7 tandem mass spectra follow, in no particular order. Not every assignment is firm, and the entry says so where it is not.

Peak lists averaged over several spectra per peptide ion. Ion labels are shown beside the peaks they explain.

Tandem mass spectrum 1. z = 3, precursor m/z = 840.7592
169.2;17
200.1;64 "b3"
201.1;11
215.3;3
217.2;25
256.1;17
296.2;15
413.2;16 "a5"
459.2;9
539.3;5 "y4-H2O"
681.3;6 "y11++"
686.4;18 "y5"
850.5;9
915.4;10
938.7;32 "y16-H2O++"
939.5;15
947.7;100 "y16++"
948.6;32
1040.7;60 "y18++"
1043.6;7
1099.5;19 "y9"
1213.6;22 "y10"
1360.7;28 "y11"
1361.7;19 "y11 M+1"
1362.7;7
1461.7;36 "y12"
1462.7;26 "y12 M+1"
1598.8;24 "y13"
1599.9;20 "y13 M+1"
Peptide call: AGAQIADPVVHTFNGQEVEVWPR
Reliability: fairly confident, 90%
Lower-ranked matches: none in contention
Mods: none; Residues whose order the peaks leave open: A1-A3, Q4-I5, A6-D7, P8-V10, G15-V18, E19-R23

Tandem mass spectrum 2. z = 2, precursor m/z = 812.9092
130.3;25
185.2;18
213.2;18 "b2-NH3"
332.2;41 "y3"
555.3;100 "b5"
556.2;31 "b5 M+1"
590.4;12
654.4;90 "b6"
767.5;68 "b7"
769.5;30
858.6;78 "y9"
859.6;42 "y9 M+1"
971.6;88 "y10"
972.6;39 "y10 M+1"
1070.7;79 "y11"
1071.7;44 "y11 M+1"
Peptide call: DNGHMVIVVAEGAGQK
Reliability: fairly confident, 90%
Lower-ranked matches: none in contention
Mods: none; Residues whose order the peaks leave open: D1-M5, V8-A13, G14-K16

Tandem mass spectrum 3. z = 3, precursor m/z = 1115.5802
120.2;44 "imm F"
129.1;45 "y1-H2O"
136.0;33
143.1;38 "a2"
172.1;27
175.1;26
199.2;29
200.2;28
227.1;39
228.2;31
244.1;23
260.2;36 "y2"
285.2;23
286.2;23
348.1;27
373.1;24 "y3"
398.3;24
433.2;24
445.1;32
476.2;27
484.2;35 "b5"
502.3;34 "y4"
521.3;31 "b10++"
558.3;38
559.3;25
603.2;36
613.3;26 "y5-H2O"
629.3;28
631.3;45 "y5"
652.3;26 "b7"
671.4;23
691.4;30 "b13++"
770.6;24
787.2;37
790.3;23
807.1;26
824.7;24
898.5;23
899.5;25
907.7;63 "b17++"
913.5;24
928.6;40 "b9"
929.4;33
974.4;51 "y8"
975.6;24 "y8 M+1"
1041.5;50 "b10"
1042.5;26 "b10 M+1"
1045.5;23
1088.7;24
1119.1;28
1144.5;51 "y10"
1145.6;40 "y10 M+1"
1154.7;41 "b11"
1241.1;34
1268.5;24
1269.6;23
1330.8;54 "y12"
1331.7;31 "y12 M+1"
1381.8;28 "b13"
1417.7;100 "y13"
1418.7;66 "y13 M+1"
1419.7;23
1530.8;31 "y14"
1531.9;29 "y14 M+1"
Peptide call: AVANKPAFELLNIN[Deamidated]GNFISGEGIDEVEEILK
Reliability: leaning, 80%
Lower-ranked matches: AVANKPAFELLNINGN[Deamidated]FISGEGIDEVEEILK (doubtful, 15%)
The doubt is over which residue is modified.

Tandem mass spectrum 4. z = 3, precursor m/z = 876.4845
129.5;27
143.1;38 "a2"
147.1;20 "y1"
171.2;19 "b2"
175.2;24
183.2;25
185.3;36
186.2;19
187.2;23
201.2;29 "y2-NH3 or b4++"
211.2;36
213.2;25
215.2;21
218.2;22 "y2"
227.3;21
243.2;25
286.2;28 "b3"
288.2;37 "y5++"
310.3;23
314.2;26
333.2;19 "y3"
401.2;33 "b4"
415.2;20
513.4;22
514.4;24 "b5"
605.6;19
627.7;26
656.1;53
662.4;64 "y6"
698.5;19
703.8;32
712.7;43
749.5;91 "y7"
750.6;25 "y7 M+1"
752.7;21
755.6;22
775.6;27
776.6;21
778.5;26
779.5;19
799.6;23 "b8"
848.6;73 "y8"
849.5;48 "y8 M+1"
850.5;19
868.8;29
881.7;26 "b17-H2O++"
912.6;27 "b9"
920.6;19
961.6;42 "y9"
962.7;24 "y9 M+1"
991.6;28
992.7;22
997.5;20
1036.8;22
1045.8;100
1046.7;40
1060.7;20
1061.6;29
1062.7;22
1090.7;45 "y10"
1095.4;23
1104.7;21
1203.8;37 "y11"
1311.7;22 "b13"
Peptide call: AVDDIGDLLGKTLLLELVSSELDAK
Reliability: confident, 99%
Lower-ranked matches: none in contention
Mods: none; Residues whose order the peaks leave open: A1-V2, G6-L8, G10-L13, E21-L22

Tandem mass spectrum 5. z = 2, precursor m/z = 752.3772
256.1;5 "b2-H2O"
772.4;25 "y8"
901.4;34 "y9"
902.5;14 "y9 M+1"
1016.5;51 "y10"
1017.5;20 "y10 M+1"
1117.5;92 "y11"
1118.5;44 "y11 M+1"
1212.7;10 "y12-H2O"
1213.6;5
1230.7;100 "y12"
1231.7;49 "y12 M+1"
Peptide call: C[Carbamidomethyl]ILTDEEAALVGGR
Reliability: fairly confident, 90%
Lower-ranked matches: none in contention
Mods: carbamidomethylation on C1; Residues whose order the peaks leave open: C1-I2, E7-R14

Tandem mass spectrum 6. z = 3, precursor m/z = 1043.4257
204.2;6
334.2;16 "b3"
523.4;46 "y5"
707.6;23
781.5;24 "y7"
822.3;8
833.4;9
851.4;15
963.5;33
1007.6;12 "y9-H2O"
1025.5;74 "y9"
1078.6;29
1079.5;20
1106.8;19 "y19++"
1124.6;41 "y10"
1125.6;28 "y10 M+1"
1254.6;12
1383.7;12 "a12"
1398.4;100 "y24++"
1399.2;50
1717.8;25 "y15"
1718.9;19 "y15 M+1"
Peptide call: [Acetyl]-AGYPEDNQHELN[Deamidated]GYDEEVDEEEGHPGR
Reliability: leaning, 75%
Lower-ranked matches: [Acetyl]-AGYPEDN[Deamidated]QHELNGYDEEVDEEEGHPGR (doubtful, 5%)
The doubt is over which residue is modified.

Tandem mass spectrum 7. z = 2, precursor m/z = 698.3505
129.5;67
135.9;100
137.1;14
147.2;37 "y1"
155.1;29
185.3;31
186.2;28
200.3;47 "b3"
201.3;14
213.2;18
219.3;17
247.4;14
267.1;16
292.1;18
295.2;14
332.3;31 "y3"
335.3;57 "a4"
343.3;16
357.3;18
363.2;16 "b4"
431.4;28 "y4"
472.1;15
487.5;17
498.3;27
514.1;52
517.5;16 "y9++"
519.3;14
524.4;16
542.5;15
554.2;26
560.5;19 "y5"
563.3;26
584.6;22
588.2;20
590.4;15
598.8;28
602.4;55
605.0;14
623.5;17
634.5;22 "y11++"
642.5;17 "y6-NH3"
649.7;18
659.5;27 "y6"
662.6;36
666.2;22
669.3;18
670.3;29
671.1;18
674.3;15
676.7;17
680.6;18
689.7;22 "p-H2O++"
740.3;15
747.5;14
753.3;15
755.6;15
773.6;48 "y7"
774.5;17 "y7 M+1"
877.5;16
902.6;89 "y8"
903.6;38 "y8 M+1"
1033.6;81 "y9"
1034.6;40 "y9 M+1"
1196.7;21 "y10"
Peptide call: AGAYMENVEVGKK
Reliability: confident, 99%
Lower-ranked matches: none in contention
Mods: none; Residues whose order the peaks leave open: A1-G2, G11-K12

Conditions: The sample comes from Zea mays. Fragmentation technique: HCD. Fragments were measured at unit resolution, so match them within 0.5 m/z.